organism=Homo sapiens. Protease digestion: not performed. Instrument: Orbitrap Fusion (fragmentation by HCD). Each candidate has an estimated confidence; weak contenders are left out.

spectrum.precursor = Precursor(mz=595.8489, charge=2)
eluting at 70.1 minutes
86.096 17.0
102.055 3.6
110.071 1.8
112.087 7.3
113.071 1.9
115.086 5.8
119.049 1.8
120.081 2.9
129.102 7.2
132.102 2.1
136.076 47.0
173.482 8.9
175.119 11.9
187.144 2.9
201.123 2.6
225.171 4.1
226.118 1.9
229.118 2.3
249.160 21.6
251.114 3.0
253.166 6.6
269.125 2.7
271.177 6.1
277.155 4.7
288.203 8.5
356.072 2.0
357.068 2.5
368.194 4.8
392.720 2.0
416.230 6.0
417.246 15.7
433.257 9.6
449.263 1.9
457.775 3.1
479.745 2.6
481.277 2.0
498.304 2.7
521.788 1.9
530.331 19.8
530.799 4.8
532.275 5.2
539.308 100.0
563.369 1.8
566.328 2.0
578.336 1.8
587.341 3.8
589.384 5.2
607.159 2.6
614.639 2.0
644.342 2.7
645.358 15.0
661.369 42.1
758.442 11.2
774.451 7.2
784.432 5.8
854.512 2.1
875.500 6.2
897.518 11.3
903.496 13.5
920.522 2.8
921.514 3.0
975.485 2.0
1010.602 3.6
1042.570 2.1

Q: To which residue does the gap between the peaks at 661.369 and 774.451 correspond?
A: The difference is 113.082, which corresponds to leucine or isoleucine (L/I), residue mass 113.084.

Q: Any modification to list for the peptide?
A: No.

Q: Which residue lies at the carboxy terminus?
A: L/I, leucine or isoleucine.

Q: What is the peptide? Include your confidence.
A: YLRIDLERL, 99%

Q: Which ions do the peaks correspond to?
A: 132.102 is y(1)+; 288.203 is y(2)+; 417.246 is y(3)+; 530.331 is y(4)+; 645.358 is y(5)+; 758.442 is y(6)+; 457.775 is y(7)++; 277.155 is b(2)+; 433.257 is b(3)+; 661.369 is b(5)+; 774.451 is b(6)+; 903.496 is b(7)+; 271.177 is y(2)-NH3+; 897.518 is y(7)-NH3+; 449.263 is y(7)-NH3++; 1010.602 is y(8)-NH3+; 416.230 is b(3)-NH3+; 644.342 is b(5)-NH3+; 1042.570 is b(8)-NH3+; 521.788 is b(8)-NH3++; 249.160 is a(2)+; 875.500 is a(7)+; 587.341 is parent-NH3++; 201.123 is internal ID-CO; 229.118 is internal ID; 498.304 is internal LRID; 86.096 is imm. L/I; 102.055 is imm. E; 112.087 is imm. R-NH3; 136.076 is imm. Y